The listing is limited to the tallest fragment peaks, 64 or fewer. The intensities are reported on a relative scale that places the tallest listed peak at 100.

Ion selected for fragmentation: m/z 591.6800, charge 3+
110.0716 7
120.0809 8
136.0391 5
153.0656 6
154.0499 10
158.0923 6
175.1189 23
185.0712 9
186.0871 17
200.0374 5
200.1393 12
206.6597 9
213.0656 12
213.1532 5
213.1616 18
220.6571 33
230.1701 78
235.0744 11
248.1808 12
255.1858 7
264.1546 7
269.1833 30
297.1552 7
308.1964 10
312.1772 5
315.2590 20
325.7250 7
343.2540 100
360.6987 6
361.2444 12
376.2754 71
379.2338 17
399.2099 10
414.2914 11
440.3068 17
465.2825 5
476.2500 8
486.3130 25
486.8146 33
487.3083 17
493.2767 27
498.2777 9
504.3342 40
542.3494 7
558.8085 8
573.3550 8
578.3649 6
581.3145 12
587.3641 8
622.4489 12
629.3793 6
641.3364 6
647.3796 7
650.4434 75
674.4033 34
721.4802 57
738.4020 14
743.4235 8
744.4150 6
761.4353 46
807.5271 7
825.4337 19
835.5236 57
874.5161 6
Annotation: 158.0923 internal AN-CO, 186.0871 internal AN, 230.1701 whole tag, 235.0744 internal SM(+15.99), 308.1964 internal PPL, 315.2590 a1, 343.2540 b1, 360.6987 y4-H2O++, 376.2754 y1, 379.2338 internal PPLA, 440.3068 b2, 487.3083 y2-NH3, 493.2767 internal PPLAN, 504.3342 y2, 573.3550 y3-H2O, 622.4489 a4, 650.4434 b4, 674.4033 y4-CH4SO, 721.4802 b5, 738.4020 y4, 761.4353 y5-CH4SO, 807.5271 a6, 825.4337 y5, 835.5236 b6, 874.5161 y6-CH4SO
Best candidate: (+229.16)-LPPLANLSM(+15.99)SQK(+229.16) (confidence 0.99)
Mods: a TMT 6/10/11-plex tag on the N-terminus, oxidation on M9 and a TMT 6/10/11-plex tag on K12
Chemical formula: C73[13C]8H139N17[15N]2O22S
Monoisotopic mass: 1772.0272 Da
Error: -5.1 ppm
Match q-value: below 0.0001
Neutral mass: 1772.018 Da
Order not shown by the fragments: P3-L4, M9-S10

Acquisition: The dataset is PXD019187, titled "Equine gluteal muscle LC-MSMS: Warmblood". The sample was obtained from Equus caballus. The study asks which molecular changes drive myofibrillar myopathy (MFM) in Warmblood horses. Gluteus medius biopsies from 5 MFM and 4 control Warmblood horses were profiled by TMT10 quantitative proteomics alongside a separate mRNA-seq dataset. Experimental condition: strain: Warmblood; material: gluteus medius muscle; mixed groups: myofibrillar myopathy and control horses in one TMT10 set; extract: RIPA buffer protein extract, tryptic peptides. Proteins were subjected to digestion with trypsin. Spectrometer: Q Exactive HF.